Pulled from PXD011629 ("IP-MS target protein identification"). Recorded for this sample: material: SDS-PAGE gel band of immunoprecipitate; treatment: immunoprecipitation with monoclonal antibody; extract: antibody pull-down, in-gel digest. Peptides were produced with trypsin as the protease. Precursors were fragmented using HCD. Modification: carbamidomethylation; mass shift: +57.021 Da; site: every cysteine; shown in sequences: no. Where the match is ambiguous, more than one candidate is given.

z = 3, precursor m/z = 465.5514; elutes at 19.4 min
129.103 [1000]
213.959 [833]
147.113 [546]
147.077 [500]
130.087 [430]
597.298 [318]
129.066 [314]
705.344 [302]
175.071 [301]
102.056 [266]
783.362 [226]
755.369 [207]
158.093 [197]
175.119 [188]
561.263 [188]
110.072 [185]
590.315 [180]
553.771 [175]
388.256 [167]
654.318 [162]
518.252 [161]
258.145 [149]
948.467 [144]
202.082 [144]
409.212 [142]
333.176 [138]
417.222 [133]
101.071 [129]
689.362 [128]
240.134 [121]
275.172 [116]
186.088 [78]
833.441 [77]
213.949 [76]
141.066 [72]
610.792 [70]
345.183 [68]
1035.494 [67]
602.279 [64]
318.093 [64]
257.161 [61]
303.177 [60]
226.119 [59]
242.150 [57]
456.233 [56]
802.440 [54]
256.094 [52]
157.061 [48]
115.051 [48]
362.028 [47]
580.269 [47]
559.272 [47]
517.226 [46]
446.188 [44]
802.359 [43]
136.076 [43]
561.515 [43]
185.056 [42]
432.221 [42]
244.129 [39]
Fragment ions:
147.113  y1
275.172  y2
388.256  y3
590.315  y5
705.344  y6
833.441  y7
417.222  y7^2
948.467  y8
1035.494  y9
518.252  y9^2
553.771  y10^2
610.792  y11^2
175.071  b2
129.103  y1-H2O
130.087  y1-NH3
257.161  y2-H2O
258.145  y2-NH3
602.279  y11-NH3^2
157.061  b2-H2O
147.077  a2
318.093  internal-DSD
446.188  internal-SDKD
101.071  Imm-Q
Putative peptide: SSNASDKDSDLQK [near certain]
Modifications: none; Formula: C54H91N17O26; Calculated monoisotopic mass: 1393.6321 Da; Share of listed intensity explained: 50%; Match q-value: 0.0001; Protein: A-kinase anchor protein 11 (AKAP11, Q9UKA4); Residues: 284-296; Species: Homo sapiens; Observed mass: 1393.632 Da; Residues the ladder does not order: S9-D10